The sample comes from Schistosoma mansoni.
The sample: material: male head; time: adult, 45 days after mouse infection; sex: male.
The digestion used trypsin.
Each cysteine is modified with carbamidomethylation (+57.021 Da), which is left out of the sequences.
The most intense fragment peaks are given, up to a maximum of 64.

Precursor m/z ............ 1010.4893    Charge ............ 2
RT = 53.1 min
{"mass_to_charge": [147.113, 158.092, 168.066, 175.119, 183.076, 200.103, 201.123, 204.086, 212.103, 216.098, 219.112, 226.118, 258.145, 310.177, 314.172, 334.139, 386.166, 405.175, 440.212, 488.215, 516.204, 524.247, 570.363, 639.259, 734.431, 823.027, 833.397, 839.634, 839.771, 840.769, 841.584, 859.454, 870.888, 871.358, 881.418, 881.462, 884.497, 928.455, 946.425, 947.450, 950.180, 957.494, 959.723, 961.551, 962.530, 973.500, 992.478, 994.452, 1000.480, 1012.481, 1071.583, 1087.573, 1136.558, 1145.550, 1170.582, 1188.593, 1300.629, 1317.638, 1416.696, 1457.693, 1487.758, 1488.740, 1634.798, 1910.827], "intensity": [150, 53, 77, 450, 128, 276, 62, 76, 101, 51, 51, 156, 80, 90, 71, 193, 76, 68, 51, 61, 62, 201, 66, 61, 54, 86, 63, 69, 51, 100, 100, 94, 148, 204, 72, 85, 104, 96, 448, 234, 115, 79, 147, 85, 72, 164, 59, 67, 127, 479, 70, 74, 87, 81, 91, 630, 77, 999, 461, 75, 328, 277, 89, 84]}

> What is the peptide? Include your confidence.
AQADFAVESQNKNEEAIR
Reliability: confident

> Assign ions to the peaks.
158.092 (y1-NH3); 175.119 (y1); 183.076 (b2-NH3); 200.103 (b2); 216.098 (internal SQ); 219.112 (internal FA); 314.172 (internal EAI); 334.139 (internal ADF); 386.166 (b4); 405.175 (internal ADFA); 516.204 (b5-NH3); 859.454 (y7); 973.500 (y8); 1170.582 (y10-H2O); 1188.593 (y10); 1300.629 (y11-NH3); 1317.638 (y11); 1416.696 (y12); 1487.758 (y13); 1634.798 (y14)

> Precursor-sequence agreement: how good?
The calculated m/z equals 1010.4901; accordingly, the error equals -0.8 ppm.

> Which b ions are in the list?
b2 and b4.